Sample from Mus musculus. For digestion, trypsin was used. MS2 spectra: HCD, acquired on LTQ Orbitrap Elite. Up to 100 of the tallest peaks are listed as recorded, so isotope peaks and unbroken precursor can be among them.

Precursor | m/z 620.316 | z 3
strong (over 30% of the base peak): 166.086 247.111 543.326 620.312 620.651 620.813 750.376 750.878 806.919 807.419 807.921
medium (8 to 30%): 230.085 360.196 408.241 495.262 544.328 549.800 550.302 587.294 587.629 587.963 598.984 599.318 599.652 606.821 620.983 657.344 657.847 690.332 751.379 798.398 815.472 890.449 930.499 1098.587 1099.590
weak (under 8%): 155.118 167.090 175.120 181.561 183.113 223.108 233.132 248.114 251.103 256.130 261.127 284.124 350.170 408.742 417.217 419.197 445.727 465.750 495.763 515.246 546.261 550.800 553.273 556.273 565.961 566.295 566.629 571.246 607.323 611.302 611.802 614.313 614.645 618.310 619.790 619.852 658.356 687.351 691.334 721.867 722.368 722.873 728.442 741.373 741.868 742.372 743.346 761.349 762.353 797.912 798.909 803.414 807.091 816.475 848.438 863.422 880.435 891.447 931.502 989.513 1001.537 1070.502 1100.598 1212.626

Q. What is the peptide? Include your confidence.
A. VM(ox)LGETNPADSK(cam)PGTIR
Match confidence: 0.90

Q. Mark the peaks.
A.
620.312: prec 3+
806.919: y15 2+
807.419: y15 2+ iso1
750.376: y14 2+
247.111: b2
750.878: y14 2+ iso1
620.651: prec 3+ iso1
543.326: y5
807.921: y15 2+ iso2
549.800: y10 2+
598.984: prec-CH4SO 3+
1098.587: y10
620.983: prec 3+ iso2
751.379: y14 2+ iso2
657.344: y12 2+
599.318: prec-CH4SO 3+ iso1
587.629: y16 3+ iso1
815.472: y7
930.499: y8
587.294: y16 3+
550.302: y10 2+ iso1
408.241: y7 2+
1099.590: y10 iso1
599.652: prec-CH4SO 3+ iso2
798.398: y15-NH3 2+
360.196: b3
606.821: y11 2+
657.847: y12 2+ iso1
544.328: y5 iso1
587.963: y16 3+ iso2
721.867: y13 2+
816.475: y7 iso1
761.349: b7
607.323: y11 2+ iso1
722.368: y13 2+ iso1
797.912: y15-H2O 2+
248.114: b2 iso1
233.132: int(M(ox)L-CO)
261.127: int(M(ox)L)
741.868: y14-NH3 2+
931.502: y8 iso1
546.261: b5
175.120: y1
183.113: b2-CH4SO
614.313: prec-H2O 3+
741.373: y14-H2O 2+
550.800: y10 2+ iso2
556.273: int(PADSK(cam))
1100.598: y10 iso2
256.130: int(PGT)
614.645: prec-H2O 3+ iso1
408.742: y7 2+ iso1
1001.537: y9
1212.626: y11
728.442: y6
284.124: int(PAD)
848.438: y16-CH4SO 2+
880.435: y16 2+
743.346: b7-H2O
762.353: b7 iso1
417.217: b4
722.873: y13 2+ iso2
465.750: y8 2+
742.372: y14-NH3 2+ iso1